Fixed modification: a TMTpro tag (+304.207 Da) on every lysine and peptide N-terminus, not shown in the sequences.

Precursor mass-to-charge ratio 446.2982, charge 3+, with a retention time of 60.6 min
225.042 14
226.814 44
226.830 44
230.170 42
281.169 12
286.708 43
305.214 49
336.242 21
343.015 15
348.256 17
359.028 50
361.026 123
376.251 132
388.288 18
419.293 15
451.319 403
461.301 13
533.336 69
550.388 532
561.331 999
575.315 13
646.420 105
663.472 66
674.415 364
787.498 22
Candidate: AANIIVK (95%)
Chemical formula: C49[13C]14H111N11[15N]4O15
Calculated monoisotopic mass: 1335.8735 Da
Error: -0.6 ppm
Cleavages seen: 5 of 6
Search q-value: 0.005
Precursor neutral mass: 1335.873 Da
Fragment annotation:
| m/z | ion |
|---|---|
| 305.214 | cleaved tag |
| 348.256 | a(1) |
| 376.251 | b(1) |
| 419.293 | a(2) |
| 451.319 | y(1) |
| 533.336 | a(3) |
| 550.388 | y(2) |
| 561.331 | b(3) |
| 646.420 | a(4) |
| 663.472 | y(3) |
| 674.415 | b(4) |
| 787.498 | b(5) |

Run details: Proteins were proteolysed with trypsin. Acquisition was done on Orbitrap Fusion Lumos.